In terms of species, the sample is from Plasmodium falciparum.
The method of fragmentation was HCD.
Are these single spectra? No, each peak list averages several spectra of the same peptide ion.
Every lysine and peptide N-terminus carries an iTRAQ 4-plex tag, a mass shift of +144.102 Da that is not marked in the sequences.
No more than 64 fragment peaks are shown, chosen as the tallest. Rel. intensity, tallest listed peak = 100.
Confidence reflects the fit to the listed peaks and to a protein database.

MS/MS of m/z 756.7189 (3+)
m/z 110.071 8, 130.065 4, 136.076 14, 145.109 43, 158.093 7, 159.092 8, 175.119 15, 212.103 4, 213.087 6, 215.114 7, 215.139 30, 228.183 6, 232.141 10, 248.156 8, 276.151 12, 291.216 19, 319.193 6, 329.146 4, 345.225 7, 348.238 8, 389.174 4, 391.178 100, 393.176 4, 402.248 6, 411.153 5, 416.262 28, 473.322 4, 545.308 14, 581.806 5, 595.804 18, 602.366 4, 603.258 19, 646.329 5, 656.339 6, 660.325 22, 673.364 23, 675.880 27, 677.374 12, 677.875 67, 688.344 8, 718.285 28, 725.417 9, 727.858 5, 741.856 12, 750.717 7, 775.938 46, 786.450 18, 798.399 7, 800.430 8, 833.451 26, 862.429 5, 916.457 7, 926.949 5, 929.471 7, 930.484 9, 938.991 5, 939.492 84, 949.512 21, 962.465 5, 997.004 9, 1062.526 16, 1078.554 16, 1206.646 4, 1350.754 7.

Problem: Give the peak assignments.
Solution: y1 = 175.119 | y2 = 232.141 | y3 = 345.225 | y4 = 416.262 | y5 = 545.308 | y6 = 673.364 | y7 = 786.450 | y8 = 949.512 | y9 = 1078.554 | y10 = 1350.754 | y10(2+) = 675.880 | y11(2+) = 725.417 | y12(2+) = 775.938 | y13(2+) = 833.451 | y15(2+) = 939.492 | y16(2+) = 997.004 | b1 = 276.151 | b2 = 391.178 | b4 = 603.258 | b5 = 718.285 | b8(2+) = 595.804 | b9(2+) = 660.325 | b10(2+) = 741.856 | b11(2+) = 798.399 | b12(2+) = 862.429 | b13(2+) = 926.949 | b14(2+) = 962.465 | y1-NH3 = 158.093 | y2-NH3 = 215.114 | y6-NH3 = 656.339 | y15-H2O(2+) = 930.484 | a1 = 248.156 | p-H2O(3+) = 750.717 | internal-DP = 213.087 | internal-QEA = 329.146 | internal-KE = 402.248 | internal-TVK = 473.322 | internal-TVKE = 602.366 | internal-PDDTVK = 800.430 | immonium Y = 136.076 | whole tag = 145.109

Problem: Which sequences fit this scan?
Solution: MDPDDTVKEYIQEAIGR
How sure: near certain
Other candidates: none in contention